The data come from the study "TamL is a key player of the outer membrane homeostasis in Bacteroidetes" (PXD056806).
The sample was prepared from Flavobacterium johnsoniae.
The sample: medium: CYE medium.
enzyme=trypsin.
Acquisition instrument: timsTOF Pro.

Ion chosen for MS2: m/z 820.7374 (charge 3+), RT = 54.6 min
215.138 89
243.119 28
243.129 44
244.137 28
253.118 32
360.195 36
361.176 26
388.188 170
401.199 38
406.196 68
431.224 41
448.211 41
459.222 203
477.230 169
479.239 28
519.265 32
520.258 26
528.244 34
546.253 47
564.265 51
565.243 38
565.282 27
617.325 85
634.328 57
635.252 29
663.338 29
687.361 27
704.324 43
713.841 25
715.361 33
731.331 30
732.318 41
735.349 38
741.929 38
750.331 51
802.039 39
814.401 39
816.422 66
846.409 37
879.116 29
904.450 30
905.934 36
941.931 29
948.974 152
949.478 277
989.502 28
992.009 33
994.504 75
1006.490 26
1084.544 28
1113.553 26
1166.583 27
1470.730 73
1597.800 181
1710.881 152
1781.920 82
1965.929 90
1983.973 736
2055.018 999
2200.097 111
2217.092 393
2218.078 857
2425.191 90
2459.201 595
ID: ELYASN(deam)ALQTTHNLSAQGNLGEK
Match confidence: 90%
Mods: deamidation on N6; Formula: C104H166N30O39; Calculated mass: 2459.1928 Da; Precursor error: -1.0 ppm; Matched intensity: 64%; Cleavages seen: 10 of 22; Stretches of unproven order: E1-L2, Q9-T11, H12-S15, A16-Q17, G18-K23
Assignments:
617.325,y6
816.422,y8
634.328,y12²⁺
1597.800,y15
1710.881,y16
1781.920,y17
948.974,y18²⁺
1983.973,y19
2055.018,y20
2218.078,y21
406.196,b3
477.230,b4
564.265,b5
750.331,b7
1113.553,y11-NH3
388.188,b3-H2O
459.222,b4-H2O
546.253,b5-H2O
732.318,b7-H2O
713.841,b13-H2O²⁺
215.138,a2
949.478,y18²⁺+i